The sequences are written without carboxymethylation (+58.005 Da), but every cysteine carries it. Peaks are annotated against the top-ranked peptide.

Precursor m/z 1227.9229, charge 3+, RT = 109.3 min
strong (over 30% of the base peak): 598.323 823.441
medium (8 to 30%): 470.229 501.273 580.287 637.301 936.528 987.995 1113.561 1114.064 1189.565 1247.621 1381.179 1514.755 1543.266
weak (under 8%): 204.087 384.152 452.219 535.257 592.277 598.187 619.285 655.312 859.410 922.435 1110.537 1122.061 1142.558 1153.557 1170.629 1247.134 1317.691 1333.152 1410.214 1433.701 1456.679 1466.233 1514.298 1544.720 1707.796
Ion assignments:
598.323  y5
823.441  y7
1114.064  y21++ 13C
637.301  b8-H2O
987.995  y18++
936.528  y8
580.287  b7-H2O
1189.565  b14
1113.561  y21++
501.273  y4
1456.679  b17
922.435  b11
655.312  b8
1170.629  y10
535.257  int. PP(ox)GPP(ox)G
452.219  int. PPQE
1317.691  y11
1247.134  y24++
1707.796  b20
384.152  b5-H2O
Top hit: TGDAGPVGPP(ox)GPP(ox)GP(ox)PGPPGPPSGGFDFSFLPQPPQEK
Confidence: less likely, 20%
Close rivals: TGDAGPVGPP(ox)GP(ox)PGPP(ox)GPPGPPSGGFDFSFLPQPPQEK (less likely, 20%)

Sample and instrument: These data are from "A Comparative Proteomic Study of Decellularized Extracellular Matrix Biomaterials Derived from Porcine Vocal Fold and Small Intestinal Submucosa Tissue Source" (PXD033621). The sample was prepared from Sus scrofa. Proteins were proteolysed with trypsin. Acquisition was done on Orbitrap Fusion.